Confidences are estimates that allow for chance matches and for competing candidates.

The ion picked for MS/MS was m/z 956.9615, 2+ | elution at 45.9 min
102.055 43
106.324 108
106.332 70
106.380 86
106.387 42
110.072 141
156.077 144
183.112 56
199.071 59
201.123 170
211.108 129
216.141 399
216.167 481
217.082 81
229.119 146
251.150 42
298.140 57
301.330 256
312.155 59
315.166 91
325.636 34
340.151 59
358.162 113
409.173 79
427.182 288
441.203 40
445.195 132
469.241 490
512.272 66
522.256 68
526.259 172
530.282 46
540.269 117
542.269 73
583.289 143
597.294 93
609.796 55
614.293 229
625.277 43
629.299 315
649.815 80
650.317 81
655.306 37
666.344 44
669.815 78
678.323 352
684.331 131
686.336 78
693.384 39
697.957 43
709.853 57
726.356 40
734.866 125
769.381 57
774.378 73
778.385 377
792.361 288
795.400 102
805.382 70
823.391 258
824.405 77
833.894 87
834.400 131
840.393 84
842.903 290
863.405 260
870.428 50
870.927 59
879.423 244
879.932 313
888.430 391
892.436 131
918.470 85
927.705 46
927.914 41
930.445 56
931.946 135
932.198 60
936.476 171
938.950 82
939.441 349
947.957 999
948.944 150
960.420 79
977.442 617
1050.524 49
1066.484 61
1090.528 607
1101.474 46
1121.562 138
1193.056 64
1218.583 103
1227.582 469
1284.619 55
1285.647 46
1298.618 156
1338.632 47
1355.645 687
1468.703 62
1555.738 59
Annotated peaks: 156.08 [y1 +H], 542.27 [y4 +TRE], 629.30 [y5 +S], 792.36 [y6 +Y], 863.41 [y7 +A], 977.44 [y8 +N], 1090.53 [y9 +L], 1227.58 [y10 +H], 614.29 [y10²⁺], 1298.62 [y11 +A], 649.82 [y11²⁺], 1355.65 [y12 +G], 678.32 [y12²⁺], 734.87 [y13²⁺ +I], 1555.74 [y14 +S], 778.39 [y14²⁺], 842.90 [y15²⁺ +E], 892.44 [y16²⁺ +V], 229.12 [b2 +EV], 358.16 [b3 +E], 445.20 [b4 +S], 686.34 [b7 +IGA], 823.39 [b8 +H], 936.48 [b9 +L], 1050.52 [b10 +N], 1121.56 [b11 +A], 1284.62 [b12 +Y], 879.42 [b16²⁺], 960.42 [y8-NH3], 1338.63 [y12-NH3], 669.82 [y12-NH3²⁺], 726.36 [y13-NH3²⁺], 769.38 [y14-H2O²⁺], 833.89 [y15-H2O²⁺], 834.40 [y15-NH3²⁺], 211.11 [b2-H2O], 340.15 [b3-H2O], 427.18 [b4-H2O], 540.27 [b5-H2O], 597.29 [b6-H2O], 805.38 [b8-H2O], 918.47 [b9-H2O], 870.43 [b16-H2O²⁺], 102.06 [a1], 201.12 [a2], 795.40 [a8], 947.96 [precursor-H2O²⁺], 199.07 [internal-ES-H2O], 217.08 [internal-ES], 251.15 [internal-HL], 110.07 [imm(H)], 650.32 [y11²⁺ 13C], 870.93 [b16-H2O²⁺ 13C], 879.93 [b16²⁺ 13C]
Ranking:
1. EVESIGAHLNAYSTREH: confident, 99%
Mods: none
Calculated mass: 1911.9075 Da
Precursor error: +0.5 ppm
Cleavages seen: 14 of 16
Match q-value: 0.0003
Species: Mus musculus
Stretches of unproven order: T14-E16

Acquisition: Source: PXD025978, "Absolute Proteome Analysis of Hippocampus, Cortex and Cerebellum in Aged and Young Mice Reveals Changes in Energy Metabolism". Material from Mus musculus was analysed. Recorded for this sample: strain: C57BL/10J; extract: SDS lysate, MED FASP LysC and trypsin digest. The proteins underwent trypsin digestion. Acquisition details: instrument Q Exactive HF, fragmentation HCD.